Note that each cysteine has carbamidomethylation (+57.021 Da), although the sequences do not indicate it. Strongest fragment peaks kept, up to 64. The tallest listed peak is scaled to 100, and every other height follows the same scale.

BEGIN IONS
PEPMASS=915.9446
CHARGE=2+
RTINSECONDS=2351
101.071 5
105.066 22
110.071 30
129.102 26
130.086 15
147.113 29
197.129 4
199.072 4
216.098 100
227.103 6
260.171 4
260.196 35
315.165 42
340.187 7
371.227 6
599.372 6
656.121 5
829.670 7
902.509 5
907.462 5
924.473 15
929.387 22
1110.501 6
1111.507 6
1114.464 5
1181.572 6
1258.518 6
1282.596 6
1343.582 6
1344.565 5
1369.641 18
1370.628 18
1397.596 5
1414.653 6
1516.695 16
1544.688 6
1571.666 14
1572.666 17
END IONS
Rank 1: SQVFSTAADGQTQVEIK, carrying a sodium ion in place of a proton (+21.982 Da) at an undetermined site, 90%
Protein match: Stress-70 protein, mitochondrial (HSPA9, P38646) | Position in protein: 469-485 | Species: Homo sapiens | Precursor neutral mass: 1829.875 Da
Fragment ions:
101.07,imm. Q
129.10,y1-H2O
130.09,y1-NH3
147.11,y1
199.07,b2-NH3
216.10,b2
260.20,y2
315.17,b3
371.23,y3-H2O
902.51,y8
929.39,b9
1114.46,b11
1181.57,y11
1343.58,b13
1369.64,y13
1571.67,b15
1572.67,b15 isotope

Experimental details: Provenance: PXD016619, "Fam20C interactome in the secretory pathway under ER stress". The sample material stems from Homo sapiens. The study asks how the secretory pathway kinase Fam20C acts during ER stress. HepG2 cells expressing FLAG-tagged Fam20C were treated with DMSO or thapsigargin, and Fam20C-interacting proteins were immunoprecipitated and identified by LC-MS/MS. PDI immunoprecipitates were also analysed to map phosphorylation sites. Conditions of this sample: strain: HepG2; material: cells; genotype: FLAG-tagged Fam20C overexpression; extract: anti-FLAG immunoprecipitation, in-gel digest. For digestion, trypsin was used. Data were collected with HCD fragmentation on Q Exactive.